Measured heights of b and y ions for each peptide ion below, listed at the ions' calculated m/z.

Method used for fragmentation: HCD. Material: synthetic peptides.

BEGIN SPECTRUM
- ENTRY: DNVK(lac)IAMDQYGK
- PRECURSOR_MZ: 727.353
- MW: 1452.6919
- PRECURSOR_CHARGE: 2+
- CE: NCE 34
mass | int | annotation
147.1128 | 63 | y1
204.1343 | 28 | y2
230.0771 | 100 | b2
329.1456 | 29 | b3
367.1976 | 30 | y3
495.2562 | 15 | y4
529.2617 | 20 | b4
610.2831 | 26 | y5
741.3236 | 29 | y6
812.3607 | 92 | y7
925.4448 | 79 | y8
1125.5609 | 34 | y9
END SPECTRUM

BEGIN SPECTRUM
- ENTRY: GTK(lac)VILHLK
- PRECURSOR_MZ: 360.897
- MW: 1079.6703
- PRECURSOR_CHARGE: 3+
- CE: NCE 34
mass | int | annotation
147.1128 | 57 | y1
159.0764 | 30 | b2
199.1315 | 20 | y3(2+)
255.6736 | 5 | y4(2+)
260.1969 | 62 | y2
312.2156 | 4 | y5(2+)
359.1925 | 38 | b3
361.7498 | 3 | y6(2+)
397.2558 | 100 | y3
458.2609 | 8 | b4
461.8078 | 5 | y7(2+)
510.3398 | 77 | y4
623.4239 | 62 | y5
722.4923 | 18 | y6
END SPECTRUM

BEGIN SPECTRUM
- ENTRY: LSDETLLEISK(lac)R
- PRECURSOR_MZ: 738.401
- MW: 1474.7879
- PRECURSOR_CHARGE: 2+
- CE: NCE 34
mass | int | annotation
175.1190 | 33 | y1
201.1234 | 14 | b2
316.1503 | 11 | b3
375.2350 | 8 | y2
445.1929 | 6 | b4
462.2671 | 33 | y3
546.2406 | 11 | b5
575.3511 | 43 | y4
659.3246 | 6 | b6
704.3937 | 79 | y5
817.4778 | 100 | y6
901.4513 | 2 | b8
930.5618 | 67 | y7
1031.6095 | 44 | y8
1160.6521 | 17 | y9
1275.6791 | 26 | y10
1362.7111 | 18 | y11
END SPECTRUM

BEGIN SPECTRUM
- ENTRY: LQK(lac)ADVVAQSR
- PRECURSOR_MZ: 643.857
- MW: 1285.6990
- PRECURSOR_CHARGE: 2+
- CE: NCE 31
mass | int | annotation
175.1190 | 14 | y1
242.1499 | 54 | b2
262.1510 | 12 | y2
390.2096 | 11 | y3
442.2660 | 47 | b3
461.2467 | 30 | y4
523.2855 | 17 | y9(2+)
560.3151 | 31 | y5
587.3148 | 7 | y10(2+)
628.3301 | 2 | b5
659.3835 | 37 | y6
727.3985 | 1 | b6
774.4105 | 55 | y7
845.4476 | 92 | y8
897.5040 | 1 | b8
1045.5636 | 100 | y9
1173.6222 | 3 | y10
END SPECTRUM

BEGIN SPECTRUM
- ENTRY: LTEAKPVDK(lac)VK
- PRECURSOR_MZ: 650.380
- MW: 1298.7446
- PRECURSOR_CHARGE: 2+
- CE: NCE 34
mass | int | annotation
147.1128 | 16 | y1
215.1390 | 18 | b2
246.1812 | 5 | y2
344.1816 | 8 | b3
379.2263 | 4 | y6(2+)
415.2187 | 9 | b4
443.2738 | 6 | y7(2+)
446.2973 | 10 | y3
478.7924 | 2 | y8(2+)
543.3137 | 5 | b5
561.3243 | 8 | y4
593.8375 | 12 | y10(2+)
640.3665 | 2 | b6
660.3926 | 2 | y5
739.4349 | 6 | b7
757.4454 | 100 | y6
854.4618 | 2 | b8
885.5404 | 16 | y7
956.5775 | 14 | y8
1054.5779 | 4 | b9
1085.6201 | 11 | y9
1186.6677 | 4 | y10
END SPECTRUM

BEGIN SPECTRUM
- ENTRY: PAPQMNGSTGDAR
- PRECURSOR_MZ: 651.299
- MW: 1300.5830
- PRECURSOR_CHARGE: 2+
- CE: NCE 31
mass | int | annotation
169.0972 | 34 | b2
175.1190 | 12 | y1
246.1561 | 100 | y2
266.1499 | 3 | b3
332.1565 | 1 | y7(2+)
361.1830 | 1 | y3
394.2085 | 6 | b4
418.2045 | 8 | y4
518.7275 | 3 | y10(2+)
519.2521 | 13 | y5
525.2490 | 4 | b5
567.2538 | 30 | y11(2+)
602.7724 | 1 | y12(2+)
606.2842 | 7 | y6
639.2919 | 1 | b6
663.3057 | 21 | y7
696.3134 | 1 | b7
777.3486 | 28 | y8
783.3454 | 1 | b8
884.3931 | 1 | b9
908.3890 | 25 | y9
941.4146 | 1 | b10
1036.4476 | 6 | y10
1056.4415 | 1 | b11
1133.5004 | 8 | y11
1204.5375 | 1 | y12
END SPECTRUM

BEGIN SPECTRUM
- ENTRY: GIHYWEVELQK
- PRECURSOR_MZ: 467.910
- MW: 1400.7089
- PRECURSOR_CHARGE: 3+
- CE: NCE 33
mass | int | annotation
147.1128 | 43 | y1
171.1128 | 12 | b2
259.1526 | 8 | y4(2+)
275.1714 | 46 | y2
308.1717 | 84 | b3
308.6869 | 6 | y5(2+)
329.1608 | 12 | b5(2+)
388.2554 | 55 | y3
471.2350 | 44 | b4
517.2980 | 100 | y4
564.2797 | 15 | b9(2+)
616.3090 | 6 | y9(2+)
616.3665 | 54 | y5
657.3143 | 33 | b5
745.4091 | 12 | y6
786.3569 | 75 | b6
885.4254 | 9 | b7
END SPECTRUM

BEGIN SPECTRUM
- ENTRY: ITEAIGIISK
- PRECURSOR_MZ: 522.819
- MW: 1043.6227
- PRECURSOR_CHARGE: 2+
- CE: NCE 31
mass | int | annotation
147.1128 | 25 | y1
215.1390 | 70 | b2
234.1448 | 39 | y2
259.1708 | 1 | y5(2+)
315.7129 | 2 | y6(2+)
344.1816 | 8 | b3
347.2289 | 46 | y3
415.2187 | 20 | b4
415.7527 | 1 | y8(2+)
460.3130 | 7 | y4
517.3344 | 58 | y5
528.3028 | 3 | b5
585.3243 | 12 | b6
630.4185 | 43 | y6
698.4083 | 4 | b7
701.4556 | 74 | y7
830.4982 | 100 | y8
898.5244 | 1 | b9
931.5459 | 65 | y9
END SPECTRUM

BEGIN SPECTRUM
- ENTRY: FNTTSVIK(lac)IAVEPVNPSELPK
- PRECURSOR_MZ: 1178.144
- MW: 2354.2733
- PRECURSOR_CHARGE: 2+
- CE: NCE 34
mass | int | annotation
147.1128 | 14 | y1
244.1656 | 58 | y2
262.1186 | 23 | b2
357.2496 | 20 | y3
363.1663 | 22 | b3
464.2140 | 7 | b4
551.2460 | 6 | b5
650.3144 | 16 | b6
670.3770 | 100 | y6
784.4199 | 37 | y7
963.5146 | 11 | b8
980.5411 | 100 | y9
1109.5837 | 41 | y10
1208.6521 | 37 | y11
1279.6892 | 63 | y12
1392.7733 | 32 | y13
1592.8894 | 23 | y14
1705.9735 | 10 | y15
END SPECTRUM

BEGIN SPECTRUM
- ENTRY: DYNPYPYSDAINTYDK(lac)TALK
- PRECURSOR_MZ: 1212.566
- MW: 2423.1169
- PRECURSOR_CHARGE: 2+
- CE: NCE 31
mass | int | annotation
147.1128 | 10 | y1
260.1969 | 5 | y2
279.0975 | 24 | b2
331.2340 | 12 | y3
393.1405 | 57 | b3
432.2816 | 12 | y4
490.1932 | 49 | b4
619.8350 | 3 | y10(2+)
632.3978 | 20 | y5
653.2566 | 11 | b5
747.4247 | 4 | y6
750.3093 | 7 | b6
756.3831 | 1 | y13(2+)
886.4411 | 100 | y15(2+)
910.4880 | 15 | y7
913.3727 | 4 | b7
967.9727 | 16 | y16(2+)
1000.4047 | 2 | b8
1011.5357 | 7 | y8
1016.4991 | 39 | y17(2+)
1073.5206 | 21 | y18(2+)
1115.4316 | 2 | b9
1125.5786 | 50 | y9
1238.6627 | 10 | y10
1309.6998 | 12 | y11
1424.7268 | 23 | y12
1511.7588 | 17 | y13
1674.8221 | 4 | y14
1771.8749 | 57 | y15
END SPECTRUM

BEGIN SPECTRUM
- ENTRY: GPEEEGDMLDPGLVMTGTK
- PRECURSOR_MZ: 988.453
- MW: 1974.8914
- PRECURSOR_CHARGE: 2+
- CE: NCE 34
mass | int | annotation
147.1128 | 14 | y1
155.0815 | 25 | b2
284.1241 | 31 | b3
305.1819 | 12 | y3
406.2296 | 23 | y4
413.1667 | 10 | b4
537.2701 | 27 | y5
542.2093 | 7 | b5
636.3385 | 18 | y6
714.2577 | 8 | b7
903.4968 | 100 | y9
1018.5237 | 22 | y10
1073.4092 | 4 | b10
1131.6078 | 11 | y11
1262.6483 | 6 | y12
1434.6967 | 12 | y14
1563.7393 | 5 | y15
END SPECTRUM